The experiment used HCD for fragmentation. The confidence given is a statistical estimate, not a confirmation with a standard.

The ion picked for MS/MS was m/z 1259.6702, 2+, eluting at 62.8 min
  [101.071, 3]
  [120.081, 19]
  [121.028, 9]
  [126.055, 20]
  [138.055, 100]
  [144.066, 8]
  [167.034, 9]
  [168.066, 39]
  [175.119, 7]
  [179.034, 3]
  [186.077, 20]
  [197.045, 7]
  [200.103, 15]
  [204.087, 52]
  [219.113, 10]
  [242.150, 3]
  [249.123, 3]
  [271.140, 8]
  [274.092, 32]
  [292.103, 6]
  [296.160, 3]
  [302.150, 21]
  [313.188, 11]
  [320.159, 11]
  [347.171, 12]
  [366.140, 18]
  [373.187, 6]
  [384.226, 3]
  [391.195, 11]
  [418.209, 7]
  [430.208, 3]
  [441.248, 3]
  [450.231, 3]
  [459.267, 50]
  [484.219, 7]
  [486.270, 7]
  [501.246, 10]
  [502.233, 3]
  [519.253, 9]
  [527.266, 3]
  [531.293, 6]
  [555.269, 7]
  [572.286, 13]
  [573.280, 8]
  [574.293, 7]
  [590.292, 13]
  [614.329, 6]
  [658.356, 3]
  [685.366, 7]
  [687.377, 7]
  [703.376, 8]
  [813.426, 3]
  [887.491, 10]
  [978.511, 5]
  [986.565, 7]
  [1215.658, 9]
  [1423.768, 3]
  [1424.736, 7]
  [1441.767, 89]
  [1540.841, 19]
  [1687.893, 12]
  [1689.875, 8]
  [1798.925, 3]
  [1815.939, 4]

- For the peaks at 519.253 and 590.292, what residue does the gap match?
  The residue matching the gap of 71.039 is alanine (A), residue mass 71.037.

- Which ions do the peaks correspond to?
  175.119 (y1), 459.267 (y4), 574.293 (y5), 687.377 (y6), 887.491 (y8), 986.565 (y9), 1215.658 (y11), 1441.767 (y13), 1540.841 (y14), 1687.893 (y15), 1815.939 (y16), 320.159 (b3), 391.195 (b4), 519.253 (b5), 590.292 (b6), 703.376 (b7), 978.511 (b9), 1423.768 (y13-H2O), 1424.736 (y13-NH3), 1798.925 (y16-NH3), 302.150 (b3-H2O), 373.187 (b4-H2O), 501.246 (b5-H2O), 502.233 (b5-NH3), 572.286 (b6-H2O), 685.366 (b7-H2O), 813.426 (b8-H2O), 200.103 (int(AQ)), 219.113 (int(FA)), 242.150 (int(LQ)), 249.123 (int(TF)), 271.140 (int(AQA)), 313.188 (int(QAL)), 347.171 (int(FAQ)), 384.226 (int(AQAL)), 418.209 (int(FAQA)), 441.248 (int(QALQ)), 101.071 (immonium Q), 120.081 (immonium F)

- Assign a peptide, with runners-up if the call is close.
  ATFAQALQFVPETQVSLLDNGLR, probability 98%

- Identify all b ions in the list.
  b3, b4, b5, b6, b7 and b9.